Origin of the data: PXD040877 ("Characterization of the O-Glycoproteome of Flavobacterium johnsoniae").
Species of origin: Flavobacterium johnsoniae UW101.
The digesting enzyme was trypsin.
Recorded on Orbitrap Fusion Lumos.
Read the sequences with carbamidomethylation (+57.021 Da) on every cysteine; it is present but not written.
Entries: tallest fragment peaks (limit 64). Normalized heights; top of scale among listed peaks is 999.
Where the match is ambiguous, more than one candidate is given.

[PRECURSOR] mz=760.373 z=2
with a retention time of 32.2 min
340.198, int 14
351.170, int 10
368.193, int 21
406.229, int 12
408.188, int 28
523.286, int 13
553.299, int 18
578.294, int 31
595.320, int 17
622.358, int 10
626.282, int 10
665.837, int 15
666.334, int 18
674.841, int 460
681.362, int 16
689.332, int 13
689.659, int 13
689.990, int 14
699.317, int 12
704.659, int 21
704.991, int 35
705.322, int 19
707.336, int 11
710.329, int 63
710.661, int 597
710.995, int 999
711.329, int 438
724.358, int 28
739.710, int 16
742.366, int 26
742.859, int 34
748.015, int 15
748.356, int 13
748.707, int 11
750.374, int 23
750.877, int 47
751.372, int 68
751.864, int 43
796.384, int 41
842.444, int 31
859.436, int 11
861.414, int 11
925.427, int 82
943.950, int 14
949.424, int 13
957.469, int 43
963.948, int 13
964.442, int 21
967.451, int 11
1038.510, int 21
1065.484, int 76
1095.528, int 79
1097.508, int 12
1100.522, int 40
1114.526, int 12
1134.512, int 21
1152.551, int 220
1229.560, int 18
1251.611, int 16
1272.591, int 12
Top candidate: GNPVGGLEDQFGTTK
Certainty: 99%
Modifications: none
Explained intensity: 32%
Protein match: RagB/SusD domain protein (Fjoh_2044, A5FI96)
Location: 316-330
Species: Flavobacterium johnsoniae
Measured neutral mass: 1518.731 Da
Residues the ladder does not order: G1-N2, G12-T13, T14-K15
Fragment ions:
a4+	340.198
b4-NH3+	351.170
b4+	368.193
y4+	406.229
b5-NH3+	408.188
y5+	553.299
b7-NH3+	578.294
b7+	595.320
y13-H2O++	665.837
y13-NH3++	666.334
y13++	674.841
y6+	681.362
b8-NH3+	707.336
b8+	724.358
precursor-H2O++	751.372
precursor-NH3++	751.864
y7+	796.384
y8+	925.427
b10-H2O+	949.424
b10+	967.451
y9+	1038.510
y10+	1095.528
b11+	1114.526
y11+	1152.551
y12+	1251.611
b13+	1272.591